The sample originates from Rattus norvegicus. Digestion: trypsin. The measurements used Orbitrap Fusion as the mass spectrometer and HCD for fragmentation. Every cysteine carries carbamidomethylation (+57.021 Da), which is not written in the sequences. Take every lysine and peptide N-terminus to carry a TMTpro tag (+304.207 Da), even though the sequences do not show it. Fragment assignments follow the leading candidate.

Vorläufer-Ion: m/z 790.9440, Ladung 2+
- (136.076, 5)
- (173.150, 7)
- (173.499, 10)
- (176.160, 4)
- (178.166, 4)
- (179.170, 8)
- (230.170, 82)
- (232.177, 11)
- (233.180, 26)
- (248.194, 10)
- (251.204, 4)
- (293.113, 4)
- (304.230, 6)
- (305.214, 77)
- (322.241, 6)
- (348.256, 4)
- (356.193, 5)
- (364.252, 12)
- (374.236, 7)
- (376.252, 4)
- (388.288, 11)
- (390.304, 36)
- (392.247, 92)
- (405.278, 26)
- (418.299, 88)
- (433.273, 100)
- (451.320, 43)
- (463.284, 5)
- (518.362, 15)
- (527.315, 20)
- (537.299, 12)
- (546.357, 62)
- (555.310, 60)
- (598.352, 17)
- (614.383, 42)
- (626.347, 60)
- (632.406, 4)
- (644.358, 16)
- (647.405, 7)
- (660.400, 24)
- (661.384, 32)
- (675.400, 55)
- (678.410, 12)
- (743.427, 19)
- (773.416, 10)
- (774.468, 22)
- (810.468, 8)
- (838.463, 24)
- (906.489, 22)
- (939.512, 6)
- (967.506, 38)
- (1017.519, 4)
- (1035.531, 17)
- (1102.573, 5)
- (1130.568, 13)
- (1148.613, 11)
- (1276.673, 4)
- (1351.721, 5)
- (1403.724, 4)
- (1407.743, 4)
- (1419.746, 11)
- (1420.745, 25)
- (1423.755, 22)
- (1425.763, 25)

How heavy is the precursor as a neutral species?
Mass (neutral) 1579.873 Da, computed as (m/z − 1.00728) × 2.

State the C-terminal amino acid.
Lysine (K)

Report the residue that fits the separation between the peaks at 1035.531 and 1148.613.
The observed gap, 113.082, agrees with the residue mass of leucine or isoleucine (L/I), 113.084.

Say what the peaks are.
451.320 y1 +K | 614.383 y2 +Y | 743.427 y3 +E | 906.489 y4 +Y | 1035.531 y5 +E | 1148.613 y6 +I | 433.273 b1 +Q | 546.357 b2 +I | 675.400 b3 +E | 838.463 b4 +Y | 967.506 b5 +E | 1130.568 b6 +Y | 1017.519 y5-H2O | 405.278 a1 | 518.362 a2 | 647.405 a3 | 810.468 a4 | 939.512 a5 | 1102.573 a6 | 136.076 imm. Y | 305.214 whole tag

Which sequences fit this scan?
QIEYEYK [0.99]

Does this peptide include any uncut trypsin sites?
Zero.